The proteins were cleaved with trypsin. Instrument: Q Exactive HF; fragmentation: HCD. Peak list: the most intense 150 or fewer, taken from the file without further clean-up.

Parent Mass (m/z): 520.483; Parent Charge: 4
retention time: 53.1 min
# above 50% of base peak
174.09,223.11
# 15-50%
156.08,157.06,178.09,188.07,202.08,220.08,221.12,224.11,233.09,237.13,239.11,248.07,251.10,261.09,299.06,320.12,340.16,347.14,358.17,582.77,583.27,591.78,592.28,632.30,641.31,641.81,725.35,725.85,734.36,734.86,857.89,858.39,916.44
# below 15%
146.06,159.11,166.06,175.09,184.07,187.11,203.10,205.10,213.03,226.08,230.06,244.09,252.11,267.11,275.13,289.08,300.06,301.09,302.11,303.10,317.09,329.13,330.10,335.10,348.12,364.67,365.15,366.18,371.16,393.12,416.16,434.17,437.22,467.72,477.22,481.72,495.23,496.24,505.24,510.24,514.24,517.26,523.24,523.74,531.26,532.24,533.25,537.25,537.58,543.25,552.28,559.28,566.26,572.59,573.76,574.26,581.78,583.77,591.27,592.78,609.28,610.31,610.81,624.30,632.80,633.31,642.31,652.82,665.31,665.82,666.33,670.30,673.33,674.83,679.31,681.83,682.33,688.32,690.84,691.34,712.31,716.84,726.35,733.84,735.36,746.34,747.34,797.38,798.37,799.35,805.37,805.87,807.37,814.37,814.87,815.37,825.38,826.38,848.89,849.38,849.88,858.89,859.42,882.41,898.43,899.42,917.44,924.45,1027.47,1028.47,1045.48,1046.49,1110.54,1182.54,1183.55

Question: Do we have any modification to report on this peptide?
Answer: The answer is yes: carbamidomethylation on C5.

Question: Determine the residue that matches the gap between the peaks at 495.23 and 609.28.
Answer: The gap amounts to 114.05; the matching residue is asparagine (N) at residue mass 114.04.

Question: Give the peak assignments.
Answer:
221.12 → y2 +TT
358.17 → y3 +H
495.23 → y4 +H
609.28 → y5 +N
746.34 → y6 +H
859.42 → y7 +L
916.44 → y8 +G
1045.48 → y9 +E
523.24 → y9^2
1182.54 → y10 +H
591.78 → y10^2
641.31 → y11^2 +V
690.84 → y12^2 +V
734.36 → y13^2 +S
814.37 → y14^2 +C(cam)
543.25 → y14^3
857.89 → y15^2 +S
202.08 → b2 +NS
365.15 → b3 +Y
203.10 → y2-H2O
340.16 → y3-H2O
477.22 → y4-H2O
239.11 → y4-H2O^2
591.27 → y5-H2O
364.67 → y6-H2O^2
898.43 → y8-H2O
1027.47 → y9-H2O
514.24 → y9-H2O^2
582.77 → y10-H2O^2
632.30 → y11-H2O^2
681.83 → y12-H2O^2
725.35 → y13-H2O^2
805.37 → y14-H2O^2
805.87 → y14-NH3^2
848.89 → y15-H2O^2
184.07 → b2-H2O
347.14 → b3-H2O
348.12 → b3-NH3
434.17 → b4-H2O
174.09 → a2
159.11 → int(SV-CO)
187.11 → int(SV)
220.08 → int(SC(cam)-CO)
223.11 → int(SY-CO)
230.06 → int(SC(cam)-H2O)
233.09 → int(SY-H2O)
237.13 → int(VH)
248.07 → int(SC(cam))
251.10 → int(SY)
252.11 → int(HN)
267.11 → int(HE)
275.13 → int(HH)
317.09 → int(SC(cam)S-H2O)
335.10 → int(SC(cam)S)
366.18 → int(VHE)
437.22 → int(HEGL)
175.09 → a2 isotope
224.11 → int(SY-CO) isotope
496.24 → y4 isotope
523.74 → y9^2 isotope
583.27 → y10-H2O^2 isotope
583.77 → y10-H2O^2 2nd isotope
592.28 → y10^2 isotope
592.78 → y10^2 2nd isotope
632.80 → y11-H2O^2 isotope
633.31 → y11-H2O^2 2nd isotope
641.81 → y11^2 isotope
642.31 → y11^2 2nd isotope
682.33 → y12-H2O^2 isotope
691.34 → y12^2 isotope
725.85 → y13-H2O^2 isotope
726.35 → y13-H2O^2 2nd isotope
734.86 → y13^2 isotope
735.36 → y13^2 2nd isotope
747.34 → y6 isotope
814.87 → y14^2 isotope
815.37 → y14^2 2nd isotope
849.38 → y15-H2O^2 isotope
849.88 → y15-H2O^2 2nd isotope
858.39 → y15^2 isotope
858.89 → y15^2 2nd isotope
917.44 → y8 isotope
1028.47 → y9-H2O isotope
1046.49 → y9 isotope
1183.55 → y10 isotope

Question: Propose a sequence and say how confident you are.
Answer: NSYSC(cam)SVVHEGLHNHHTT (99%)

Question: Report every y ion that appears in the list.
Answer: y2, y3, y4, y5, y6, y7, y8, y9, y10, y11, y12, y13, y14 and y15.

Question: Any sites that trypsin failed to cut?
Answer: There are none.